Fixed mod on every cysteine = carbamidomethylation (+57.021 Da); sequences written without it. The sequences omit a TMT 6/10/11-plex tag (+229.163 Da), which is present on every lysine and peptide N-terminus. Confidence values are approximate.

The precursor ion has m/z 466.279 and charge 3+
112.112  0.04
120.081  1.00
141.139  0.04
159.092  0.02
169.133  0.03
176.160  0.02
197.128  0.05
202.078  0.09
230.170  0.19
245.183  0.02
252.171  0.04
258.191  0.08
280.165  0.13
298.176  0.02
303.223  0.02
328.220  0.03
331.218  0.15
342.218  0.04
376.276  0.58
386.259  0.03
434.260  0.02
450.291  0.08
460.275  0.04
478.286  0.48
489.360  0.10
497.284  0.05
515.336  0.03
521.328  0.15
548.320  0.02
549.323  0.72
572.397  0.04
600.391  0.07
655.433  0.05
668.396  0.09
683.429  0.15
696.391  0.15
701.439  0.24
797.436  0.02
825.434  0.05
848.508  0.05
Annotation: 376.276 is y1 +K; 489.360 is y2 +L; 245.183 is y2^2+; 572.397 is y3 +T(-h2o); 701.439 is y4 +E; 848.508 is y5 +F; 460.275 is y6^2+ +A; 331.218 is b1 +T; 478.286 is b2 +F; 549.323 is b3 +A; 696.391 is b4 +F; 825.434 is b5 +E; 683.429 is y4-H2O; 342.218 is y4-H2O^2+; 303.223 is a1; 450.291 is a2; 521.328 is a3; 668.396 is a4; 797.436 is a5; 169.133 is internal T(-h2o)L-CO; 197.128 is internal T(-h2o)L; 120.081 is imm(F); 230.170 is tag ion
Match: TFAFET(-h2o)LK (probable, 90%)
Matched intensity: 85%
Bond coverage: 7 of 7
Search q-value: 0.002
Neutral mass: 1395.815 Da

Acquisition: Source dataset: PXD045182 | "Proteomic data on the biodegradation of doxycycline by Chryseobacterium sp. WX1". Derived from Chryseobacterium sp. P567. The protease here was trypsin. The fragmentation method was HCD, and the measurements were made on Orbitrap Exploris 480.